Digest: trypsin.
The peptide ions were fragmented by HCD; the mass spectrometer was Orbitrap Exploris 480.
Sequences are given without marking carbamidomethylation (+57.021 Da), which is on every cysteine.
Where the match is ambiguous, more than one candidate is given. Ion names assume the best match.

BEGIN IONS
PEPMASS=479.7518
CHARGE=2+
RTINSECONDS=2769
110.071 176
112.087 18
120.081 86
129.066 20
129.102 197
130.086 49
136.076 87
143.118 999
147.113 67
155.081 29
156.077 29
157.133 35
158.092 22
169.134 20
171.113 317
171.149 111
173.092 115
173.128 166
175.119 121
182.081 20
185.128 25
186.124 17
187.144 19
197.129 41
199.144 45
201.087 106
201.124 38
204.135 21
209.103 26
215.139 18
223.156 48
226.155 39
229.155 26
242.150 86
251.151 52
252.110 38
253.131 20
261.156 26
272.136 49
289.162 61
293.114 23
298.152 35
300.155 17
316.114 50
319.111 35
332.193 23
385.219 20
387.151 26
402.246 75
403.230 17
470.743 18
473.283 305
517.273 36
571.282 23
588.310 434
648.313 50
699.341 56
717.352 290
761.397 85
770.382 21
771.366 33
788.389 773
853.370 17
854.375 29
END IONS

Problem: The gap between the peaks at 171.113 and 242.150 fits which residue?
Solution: The two peaks differ by 71.037; this matches alanine (A), residue mass 71.037.

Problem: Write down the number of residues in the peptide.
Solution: Peptide length = 9 residues.

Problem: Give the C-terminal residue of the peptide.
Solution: Arginine, written R.

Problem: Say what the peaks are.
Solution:
m/z 112.087: imm. R-NH3
m/z 143.118: a2+
m/z 157.133: int IA-CO
m/z 158.092: y1-NH3+
m/z 171.113: b2+
m/z 173.092: int AE-CO
m/z 175.119: y1+
m/z 185.128: int IA
m/z 201.087: int AE
m/z 242.150: b3+
m/z 272.136: y2-NH3+
m/z 289.162: y2+
m/z 300.155: int DAL
m/z 316.114: int AED
m/z 385.219: y3-NH3+
m/z 387.151: int AEDA
m/z 402.246: y3+
m/z 470.743: p-H2O++
m/z 473.283: y4+
m/z 571.282: y5-NH3+
m/z 588.310: y5+
m/z 699.341: y6-H2O+
m/z 717.352: y6+
m/z 770.382: y7-H2O+
m/z 771.366: y7-NH3+
m/z 788.389: y7+

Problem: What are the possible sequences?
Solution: GIAEDALNR
Match confidence: near certain

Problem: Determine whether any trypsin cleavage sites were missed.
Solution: None present.

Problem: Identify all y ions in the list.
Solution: y1, y2, y3, y4, y5, y6 and y7.

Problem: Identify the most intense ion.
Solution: The ion at m/z 143.118 is a2+, corresponding to the first 2 residues (GI), charge 1+, minus CO.